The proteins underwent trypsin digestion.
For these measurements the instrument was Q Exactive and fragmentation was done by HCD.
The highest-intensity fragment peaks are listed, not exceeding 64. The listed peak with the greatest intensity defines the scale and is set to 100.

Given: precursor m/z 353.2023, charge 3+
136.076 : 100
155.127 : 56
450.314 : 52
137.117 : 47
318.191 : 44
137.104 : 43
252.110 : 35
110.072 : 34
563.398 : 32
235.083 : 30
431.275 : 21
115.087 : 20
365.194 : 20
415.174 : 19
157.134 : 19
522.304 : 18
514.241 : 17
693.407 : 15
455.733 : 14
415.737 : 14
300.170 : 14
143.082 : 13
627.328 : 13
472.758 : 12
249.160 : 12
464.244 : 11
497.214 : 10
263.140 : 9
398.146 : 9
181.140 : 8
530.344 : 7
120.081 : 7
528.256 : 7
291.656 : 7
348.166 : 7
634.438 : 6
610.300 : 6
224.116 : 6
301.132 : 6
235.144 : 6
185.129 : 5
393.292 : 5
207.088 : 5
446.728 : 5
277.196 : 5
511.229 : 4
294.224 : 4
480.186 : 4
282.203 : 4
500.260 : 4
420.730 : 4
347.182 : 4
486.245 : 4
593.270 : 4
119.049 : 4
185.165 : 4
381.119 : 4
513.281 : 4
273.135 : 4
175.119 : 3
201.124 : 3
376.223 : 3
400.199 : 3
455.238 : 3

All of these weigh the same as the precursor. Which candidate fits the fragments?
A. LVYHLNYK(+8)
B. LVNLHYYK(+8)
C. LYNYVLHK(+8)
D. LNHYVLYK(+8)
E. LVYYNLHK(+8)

D - LNHYVLYK(+8).

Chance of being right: 0.99
Peaks accounted for: 110.072 is H immonium, 136.076 is Y immonium, 137.117 is y1-H2O, 155.127 is y1, 224.116 is internal-NH-CO, 235.144 is internal-YV-CO, 252.110 is internal-NH, 263.140 is internal-YV, 273.135 is internal-HY-CO, 301.132 is internal-HY, 318.191 is y2, 347.182 is b3-H2O, 348.166 is b3-NH3, 365.194 is b3, 376.223 is internal-YVL, 400.199 is internal-HYV, 415.174 is internal-NHY, 415.737 is y6^2, 431.275 is y3, 464.244 is y7-NH3^2, 472.758 is y7^2, 500.260 is a4, 511.229 is b4-NH3, 513.281 is internal-HYVL, 514.241 is internal-NHYV, 528.256 is b4, 530.344 is y4, 610.300 is b5-NH3, 627.328 is b5, 693.407 is y5